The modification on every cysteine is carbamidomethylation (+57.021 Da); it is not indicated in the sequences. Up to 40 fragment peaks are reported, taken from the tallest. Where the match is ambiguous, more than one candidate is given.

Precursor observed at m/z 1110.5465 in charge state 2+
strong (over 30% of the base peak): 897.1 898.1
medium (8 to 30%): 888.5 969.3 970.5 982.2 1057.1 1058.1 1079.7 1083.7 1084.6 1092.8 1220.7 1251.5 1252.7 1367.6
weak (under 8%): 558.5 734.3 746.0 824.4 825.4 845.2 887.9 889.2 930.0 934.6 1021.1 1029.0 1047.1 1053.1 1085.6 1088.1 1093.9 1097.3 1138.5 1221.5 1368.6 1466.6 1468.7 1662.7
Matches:
* AQIDPNDVFHNPQSVRPAQS (prob. 90%)
Formula: C95H146N30O32 | Calculated mass: 2219.0719 Da | Precursor error: +2.9 ppm | Backbone bonds with an ion: 8 of 19 | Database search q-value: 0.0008 | Protein match: Glucooligosaccharide oxidase (M408DRAFT_235662, A0A0C3BJJ0) | Neutral mass: 2219.078 Da | Stretches of unproven order: A1-D4, P5-D7, P12-V15, R16-Q19
Peak assignments:
y5+	558.5
a8+	825.4
y16-H2O++	887.9
y16++	897.1
y9+	969.3
b19++	1058.1
y10+	1083.7
y10+ M+1	1084.6
y11+	1220.7
y11+ M+1	1221.5
b11+	1251.5
y12+	1367.6
y12+ M+1	1368.6
y13+	1466.6
b15+	1662.7

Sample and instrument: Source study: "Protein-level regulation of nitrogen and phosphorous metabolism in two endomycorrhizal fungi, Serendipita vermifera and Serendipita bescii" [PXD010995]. Taxon: Serendipita vermifera MAFF 305830. Cleavage enzyme: trypsin. Expect fragment mass errors of up to 0.5 m/z.